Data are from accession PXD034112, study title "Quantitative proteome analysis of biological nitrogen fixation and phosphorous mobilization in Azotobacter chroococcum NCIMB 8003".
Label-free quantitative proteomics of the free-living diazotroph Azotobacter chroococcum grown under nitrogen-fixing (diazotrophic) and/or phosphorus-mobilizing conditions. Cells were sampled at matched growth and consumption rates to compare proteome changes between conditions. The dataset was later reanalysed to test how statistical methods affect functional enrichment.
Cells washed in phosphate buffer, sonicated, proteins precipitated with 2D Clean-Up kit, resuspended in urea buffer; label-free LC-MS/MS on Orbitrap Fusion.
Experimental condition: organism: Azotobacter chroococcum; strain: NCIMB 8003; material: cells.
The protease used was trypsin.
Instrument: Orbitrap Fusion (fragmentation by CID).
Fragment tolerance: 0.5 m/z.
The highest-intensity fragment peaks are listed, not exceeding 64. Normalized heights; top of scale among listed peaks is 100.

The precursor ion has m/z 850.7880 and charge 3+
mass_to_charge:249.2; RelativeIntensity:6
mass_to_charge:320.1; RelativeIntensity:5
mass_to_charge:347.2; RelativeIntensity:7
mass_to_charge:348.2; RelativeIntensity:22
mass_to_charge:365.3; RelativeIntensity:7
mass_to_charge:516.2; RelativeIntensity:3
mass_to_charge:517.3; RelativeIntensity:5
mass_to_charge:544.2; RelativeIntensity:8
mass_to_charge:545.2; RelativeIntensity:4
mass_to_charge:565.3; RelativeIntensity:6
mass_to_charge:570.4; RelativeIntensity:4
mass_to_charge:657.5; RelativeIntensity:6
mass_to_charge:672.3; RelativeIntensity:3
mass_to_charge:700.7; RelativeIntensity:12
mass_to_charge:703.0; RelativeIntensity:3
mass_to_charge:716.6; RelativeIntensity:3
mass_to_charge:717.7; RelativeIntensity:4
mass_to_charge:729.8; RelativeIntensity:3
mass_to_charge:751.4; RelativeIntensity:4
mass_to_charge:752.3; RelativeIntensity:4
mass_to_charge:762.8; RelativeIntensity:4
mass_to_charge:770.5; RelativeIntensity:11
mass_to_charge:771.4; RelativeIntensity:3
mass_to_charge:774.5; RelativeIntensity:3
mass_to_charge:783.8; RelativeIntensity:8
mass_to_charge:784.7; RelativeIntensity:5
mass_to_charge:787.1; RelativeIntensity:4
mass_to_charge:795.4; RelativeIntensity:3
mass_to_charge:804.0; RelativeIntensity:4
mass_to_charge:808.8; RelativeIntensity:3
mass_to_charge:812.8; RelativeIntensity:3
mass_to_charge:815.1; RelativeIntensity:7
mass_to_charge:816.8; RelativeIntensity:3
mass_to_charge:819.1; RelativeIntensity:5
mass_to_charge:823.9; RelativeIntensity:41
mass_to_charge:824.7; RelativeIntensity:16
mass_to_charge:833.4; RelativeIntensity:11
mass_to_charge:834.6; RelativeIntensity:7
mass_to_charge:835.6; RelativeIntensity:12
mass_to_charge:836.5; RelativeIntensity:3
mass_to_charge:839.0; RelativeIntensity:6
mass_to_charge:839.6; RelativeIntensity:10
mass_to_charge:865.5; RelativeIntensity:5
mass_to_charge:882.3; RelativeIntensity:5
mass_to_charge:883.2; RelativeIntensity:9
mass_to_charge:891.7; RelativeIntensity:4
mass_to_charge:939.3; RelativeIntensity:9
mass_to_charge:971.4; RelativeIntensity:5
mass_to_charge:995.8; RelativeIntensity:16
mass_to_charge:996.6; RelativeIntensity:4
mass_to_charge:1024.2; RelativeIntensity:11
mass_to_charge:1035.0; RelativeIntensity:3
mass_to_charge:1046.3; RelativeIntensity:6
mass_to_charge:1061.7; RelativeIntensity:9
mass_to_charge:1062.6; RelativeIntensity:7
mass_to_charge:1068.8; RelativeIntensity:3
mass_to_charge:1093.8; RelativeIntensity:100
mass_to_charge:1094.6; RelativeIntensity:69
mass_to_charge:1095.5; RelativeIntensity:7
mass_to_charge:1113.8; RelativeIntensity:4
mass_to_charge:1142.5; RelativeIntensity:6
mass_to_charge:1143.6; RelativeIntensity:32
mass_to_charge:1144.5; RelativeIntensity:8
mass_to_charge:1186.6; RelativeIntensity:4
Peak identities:
* 751.4 = y7
* 1186.6 = y11
* 774.5 = y14^2
* 839.0 = y15^2
* 939.3 = y17^2
* 995.8 = y18^2
* 1093.8 = y20^2
* 365.3 = b3
* 249.2 = b2-17
* 770.5 = b7-17
* 771.4 = b7-17+i
Peptide call: QHVPVLISEDM(ox)VGHKLGEFAATR, 99%
Molecular formula: C112H180N32O34S; Monoisotopic mass: 2549.3060 Da; Error: +14.2 ppm; Backbone bonds with an ion: 7 of 22; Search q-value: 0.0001